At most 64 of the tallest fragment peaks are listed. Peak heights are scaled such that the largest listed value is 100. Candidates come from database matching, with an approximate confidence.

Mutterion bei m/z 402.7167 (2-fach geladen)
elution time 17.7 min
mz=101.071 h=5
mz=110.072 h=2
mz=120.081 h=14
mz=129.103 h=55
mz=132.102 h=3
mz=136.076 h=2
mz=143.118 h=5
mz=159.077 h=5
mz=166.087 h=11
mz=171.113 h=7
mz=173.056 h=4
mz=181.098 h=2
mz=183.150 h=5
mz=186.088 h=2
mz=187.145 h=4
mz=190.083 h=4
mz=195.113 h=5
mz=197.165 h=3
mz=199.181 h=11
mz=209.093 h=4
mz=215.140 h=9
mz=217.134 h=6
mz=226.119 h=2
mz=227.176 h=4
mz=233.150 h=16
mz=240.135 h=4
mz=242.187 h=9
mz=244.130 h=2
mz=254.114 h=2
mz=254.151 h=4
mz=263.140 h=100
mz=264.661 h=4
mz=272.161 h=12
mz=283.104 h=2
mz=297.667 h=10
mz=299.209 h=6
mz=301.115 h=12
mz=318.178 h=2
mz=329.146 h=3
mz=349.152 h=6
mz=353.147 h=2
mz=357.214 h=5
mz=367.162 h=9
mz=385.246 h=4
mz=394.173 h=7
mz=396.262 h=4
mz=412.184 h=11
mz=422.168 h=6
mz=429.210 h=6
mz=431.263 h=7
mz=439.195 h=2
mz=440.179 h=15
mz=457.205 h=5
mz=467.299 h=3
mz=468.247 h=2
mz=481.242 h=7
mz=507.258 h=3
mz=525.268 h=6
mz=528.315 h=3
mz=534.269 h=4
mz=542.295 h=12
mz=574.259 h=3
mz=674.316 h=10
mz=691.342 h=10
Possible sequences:
  LKDGQPF, probability 95%
Mods: none
Chemical formula: C37H57N9O11
Theoretical neutral mass: 803.4178 Da
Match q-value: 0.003
Matched peaks: y1 166.087; y2 263.140; y6 691.342; b2 242.187; b3 357.214; b5 542.295; y6-NH3 674.316; b5-NH3 525.268; internal-DGQ 301.115; internal-KDGQ 429.210; imm(Q) 101.071; imm(F) 120.081

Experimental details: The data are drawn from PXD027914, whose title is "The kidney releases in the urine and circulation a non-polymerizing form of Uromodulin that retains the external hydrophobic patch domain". Sampled organism(s): Homo sapiens. Experimental condition: method: Orbitrap Fusion Lumos, chymotrypsin digest, EThcD. enzyme=chymotrypsin. Fragmented by HCD.